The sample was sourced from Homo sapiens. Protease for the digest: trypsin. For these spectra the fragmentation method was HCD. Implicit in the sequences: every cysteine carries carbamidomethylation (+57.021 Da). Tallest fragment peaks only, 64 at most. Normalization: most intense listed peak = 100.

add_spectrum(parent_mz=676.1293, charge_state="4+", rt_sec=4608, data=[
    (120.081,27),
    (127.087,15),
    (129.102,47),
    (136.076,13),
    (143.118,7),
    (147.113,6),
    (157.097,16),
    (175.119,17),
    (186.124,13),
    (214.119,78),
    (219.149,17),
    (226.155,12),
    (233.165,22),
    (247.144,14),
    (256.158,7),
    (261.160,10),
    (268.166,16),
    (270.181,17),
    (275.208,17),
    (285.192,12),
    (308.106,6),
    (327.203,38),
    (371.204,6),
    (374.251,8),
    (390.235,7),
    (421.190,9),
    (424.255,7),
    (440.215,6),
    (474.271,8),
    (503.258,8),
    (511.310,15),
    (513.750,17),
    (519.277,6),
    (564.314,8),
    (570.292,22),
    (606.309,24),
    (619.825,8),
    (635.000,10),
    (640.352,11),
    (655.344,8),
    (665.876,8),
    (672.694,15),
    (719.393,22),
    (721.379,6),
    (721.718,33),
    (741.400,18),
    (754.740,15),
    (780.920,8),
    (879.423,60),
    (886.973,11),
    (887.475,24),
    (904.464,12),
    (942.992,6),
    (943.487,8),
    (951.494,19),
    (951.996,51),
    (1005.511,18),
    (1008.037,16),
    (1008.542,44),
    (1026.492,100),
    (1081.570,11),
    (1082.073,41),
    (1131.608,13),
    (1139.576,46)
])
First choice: [Carbamyl]-GVLKVFLENVIRDAVTYTEHAKR
Probability correct: 0.75
Other possibilities: GVLK[Carbamyl]VFLENVIRDAVTYTEHAKR, probability 0.20
Too few site-determining ions to place the modification firmly.
From protein: Histone H4 (H4C1, P62805)
Observed mass: 2700.488 Da
Peak labels for the first candidate:
175.119: y1
374.251: y3
511.310: y4
256.158: y4++
640.352: y5
741.400: y6
371.204: y6++
904.464: y7
1005.511: y8
503.258: y8++
886.973: y15++
951.494: y16++
1008.037: y17++
1081.570: y18++
721.379: y18+++
424.255: b4-NH3
285.192: a3
327.203: int(NVI)
120.081: Imm-F
136.076: Imm-Y